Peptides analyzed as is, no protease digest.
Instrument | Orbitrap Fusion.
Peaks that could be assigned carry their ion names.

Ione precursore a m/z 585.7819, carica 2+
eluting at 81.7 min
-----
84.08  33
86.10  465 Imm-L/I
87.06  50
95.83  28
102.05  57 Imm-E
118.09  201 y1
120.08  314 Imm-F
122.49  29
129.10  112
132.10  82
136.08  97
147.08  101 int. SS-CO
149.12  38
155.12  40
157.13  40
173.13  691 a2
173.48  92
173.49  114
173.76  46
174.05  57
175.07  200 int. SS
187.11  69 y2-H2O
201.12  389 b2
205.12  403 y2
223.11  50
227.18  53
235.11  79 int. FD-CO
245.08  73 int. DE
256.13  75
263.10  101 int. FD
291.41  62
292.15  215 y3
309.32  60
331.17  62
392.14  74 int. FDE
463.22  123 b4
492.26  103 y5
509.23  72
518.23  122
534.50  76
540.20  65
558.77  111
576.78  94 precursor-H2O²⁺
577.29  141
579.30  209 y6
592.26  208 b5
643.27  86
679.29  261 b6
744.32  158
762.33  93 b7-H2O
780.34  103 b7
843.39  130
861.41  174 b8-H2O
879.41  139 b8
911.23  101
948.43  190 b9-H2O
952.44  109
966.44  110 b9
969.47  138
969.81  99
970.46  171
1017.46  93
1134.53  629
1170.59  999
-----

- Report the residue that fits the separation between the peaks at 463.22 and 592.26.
  The peaks are 129.04 apart, matching glutamate (E) with residue mass 129.04.

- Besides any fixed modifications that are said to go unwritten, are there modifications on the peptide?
  No reportable modification.

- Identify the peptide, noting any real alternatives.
  SLFDESTVSSV, 0.99

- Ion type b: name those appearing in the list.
  b2, b4, b5, b6, b7, b8 and b9.

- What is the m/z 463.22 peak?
  Assignment for m/z 463.22: b4, i.e. the first 4 residues (SLFD), charge 1+.

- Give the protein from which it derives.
  E3 ubiquitin-protein ligase HERC2 (HERC2, O95714), residues 239 to 249.

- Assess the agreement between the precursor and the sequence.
  Calculation gives m/z 585.7799, hence an error of +3.5 ppm.